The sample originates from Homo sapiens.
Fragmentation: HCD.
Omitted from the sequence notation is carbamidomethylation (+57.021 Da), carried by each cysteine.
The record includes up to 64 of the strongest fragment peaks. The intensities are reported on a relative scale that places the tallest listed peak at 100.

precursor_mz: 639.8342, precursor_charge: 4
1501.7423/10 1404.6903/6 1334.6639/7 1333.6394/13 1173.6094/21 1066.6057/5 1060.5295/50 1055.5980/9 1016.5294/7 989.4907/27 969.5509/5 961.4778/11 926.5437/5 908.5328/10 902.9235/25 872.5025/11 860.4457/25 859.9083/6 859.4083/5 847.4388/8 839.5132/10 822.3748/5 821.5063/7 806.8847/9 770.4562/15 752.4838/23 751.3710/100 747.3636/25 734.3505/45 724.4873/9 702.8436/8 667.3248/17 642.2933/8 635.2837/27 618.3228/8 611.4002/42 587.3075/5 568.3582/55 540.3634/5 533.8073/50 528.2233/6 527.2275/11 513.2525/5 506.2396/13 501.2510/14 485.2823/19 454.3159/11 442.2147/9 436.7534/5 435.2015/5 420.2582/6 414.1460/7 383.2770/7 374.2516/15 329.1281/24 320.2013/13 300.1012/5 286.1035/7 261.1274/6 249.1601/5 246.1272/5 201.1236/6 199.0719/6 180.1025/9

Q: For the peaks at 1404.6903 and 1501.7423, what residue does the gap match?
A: The peaks are 97.0520 apart, matching proline (P) with residue mass 97.0528.

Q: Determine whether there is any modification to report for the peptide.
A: Modifications to report: none.

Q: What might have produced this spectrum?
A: {"RIIANALSSEPACLAEIEEDKAR": "99%"}

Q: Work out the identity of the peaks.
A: 201.1236 = int LS; 320.2013 = b6++; 329.1281 = int PAC; 374.2516 = y3+; 383.2770 = b3+; 420.2582 = b8++; 442.2147 = int PACL; 454.3159 = b4+; 501.2510 = y13+++; 513.2525 = int PACLA; 540.3634 = a5+; 568.3582 = b5+; 587.3075 = y10++; 618.3228 = y5+; 642.2933 = int PACLAE; 667.3248 = y11++; 702.8436 = y12++; 724.4873 = a7+; 747.3636 = y6+; 751.3710 = y13++; 752.4838 = b7+; 806.8847 = y14-H2O++; 821.5063 = b8-H2O+; 839.5132 = b8+; 859.4083 = y15++; 859.9083 = y15++ 13C; 860.4457 = y7+; 902.9235 = y16++; 908.5328 = b9-H2O+; 926.5437 = b9+; 989.4907 = y8+; 1060.5295 = y9+; 1173.6094 = y10+; 1333.6394 = y11+; 1404.6903 = y12+; 1501.7423 = y13+

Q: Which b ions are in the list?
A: b3, b4, b5, b6, b7, b8 and b9.

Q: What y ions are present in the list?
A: y3, y5, y6, y7, y8, y9, y10, y11, y12, y13, y15 and y16.

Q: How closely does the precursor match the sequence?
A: Theory gives m/z 639.8326; the error is then +2.5 ppm.